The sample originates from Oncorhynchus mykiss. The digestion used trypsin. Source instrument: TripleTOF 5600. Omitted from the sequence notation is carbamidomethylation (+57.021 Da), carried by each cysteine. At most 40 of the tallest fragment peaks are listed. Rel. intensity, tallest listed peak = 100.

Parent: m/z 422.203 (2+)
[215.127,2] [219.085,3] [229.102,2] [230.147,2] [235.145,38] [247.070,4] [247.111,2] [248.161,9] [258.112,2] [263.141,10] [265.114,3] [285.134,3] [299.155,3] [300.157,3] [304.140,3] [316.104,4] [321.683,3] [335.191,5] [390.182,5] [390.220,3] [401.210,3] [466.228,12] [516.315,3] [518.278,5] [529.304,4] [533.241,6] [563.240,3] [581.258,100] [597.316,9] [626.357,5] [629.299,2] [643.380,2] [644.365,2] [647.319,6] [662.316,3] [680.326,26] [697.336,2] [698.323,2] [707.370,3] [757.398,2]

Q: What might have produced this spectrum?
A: YVDMSTK
Confidence: 90%

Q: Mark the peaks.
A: 230.147 = y2-H2O | 235.145 = a2 | 248.161 = y2 | 263.141 = b2 | 335.191 = y3 | 466.228 = y4 | 563.240 = y5-H2O | 581.258 = y5 | 662.316 = y6-H2O | 680.326 = y6